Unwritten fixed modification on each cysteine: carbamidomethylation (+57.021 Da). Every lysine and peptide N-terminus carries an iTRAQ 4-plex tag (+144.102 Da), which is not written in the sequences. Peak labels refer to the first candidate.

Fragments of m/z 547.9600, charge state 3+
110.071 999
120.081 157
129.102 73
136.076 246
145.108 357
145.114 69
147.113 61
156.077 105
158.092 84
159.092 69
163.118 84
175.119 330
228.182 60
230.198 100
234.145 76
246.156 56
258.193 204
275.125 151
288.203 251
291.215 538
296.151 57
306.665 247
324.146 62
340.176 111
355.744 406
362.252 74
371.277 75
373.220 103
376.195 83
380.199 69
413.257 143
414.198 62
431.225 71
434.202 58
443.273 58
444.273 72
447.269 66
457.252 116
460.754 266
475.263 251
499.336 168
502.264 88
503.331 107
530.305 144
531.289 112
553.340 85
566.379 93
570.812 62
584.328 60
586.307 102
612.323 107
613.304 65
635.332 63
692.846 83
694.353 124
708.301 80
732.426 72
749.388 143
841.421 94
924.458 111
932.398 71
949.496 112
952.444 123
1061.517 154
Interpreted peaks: y(1) at 291.22, y(3)^2+ at 355.74, y(4)^2+ at 413.26, y(7)^2+ at 570.81, y(8)^2+ at 635.33, y(9)^2+ at 692.85, b(1) at 258.19, b(2) at 373.22, b(3) at 502.26, b(7) at 932.40, a(1) at 230.20, immonium F at 120.08, tag ion at 145.11
Possible sequences:
1) LDEAEDDFKK (99%)
Calculated mass: 1640.8623 Da
Precursor error: -2.5 ppm
Bonds covered: 6 of 9
Protein: DnaJ homolog subfamily C member 3 (Dnajc3, Q91YW3)
Position in protein: 121-130
Species: Mus musculus
Neutral mass: 1640.858 Da

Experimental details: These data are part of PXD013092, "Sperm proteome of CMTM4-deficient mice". The sample was prepared from Mus musculus. Sample conditions: material: sperm; itraq mix: Cmtm4 knockout and wild type. Protein digestion was performed with trypsin. The instrument in this experiment was Q Exactive.